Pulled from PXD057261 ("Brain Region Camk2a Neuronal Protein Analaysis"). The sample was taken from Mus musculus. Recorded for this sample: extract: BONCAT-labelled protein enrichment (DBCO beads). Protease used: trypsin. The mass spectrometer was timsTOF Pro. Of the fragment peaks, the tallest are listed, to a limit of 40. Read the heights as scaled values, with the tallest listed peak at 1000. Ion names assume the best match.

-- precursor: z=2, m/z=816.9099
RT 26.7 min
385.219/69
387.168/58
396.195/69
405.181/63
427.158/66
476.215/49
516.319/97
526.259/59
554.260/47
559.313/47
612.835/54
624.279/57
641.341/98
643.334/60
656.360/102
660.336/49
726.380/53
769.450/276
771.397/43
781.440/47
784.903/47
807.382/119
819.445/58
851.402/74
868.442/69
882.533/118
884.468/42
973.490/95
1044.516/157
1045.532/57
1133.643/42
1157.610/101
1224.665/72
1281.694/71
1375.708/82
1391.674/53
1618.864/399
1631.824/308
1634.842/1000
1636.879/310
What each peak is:
- y4, 516.319
- y7, 973.490
- y8, 1044.516
- y9, 1157.610
- y11, 1375.708
- b3, 405.181
- b4, 476.215
- b6, 660.336
- b7, 807.382
- y3-H2O, 385.219
- b3-H2O, 387.168
Possible sequences:
1. EQFALAM(+15.99)YFIQQK	almost certain
PTMs: oxidation on M7
Theoretical neutral mass: 1631.8018 Da
Explained intensity: 20%
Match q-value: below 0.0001
Source protein: Epidermal growth factor receptor substrate 15-like 1 (Eps15l1, Q60902)
Observed mass: 1631.805 Da
Residues the ladder does not order: E1-Q2, Y8-F9, I10-K13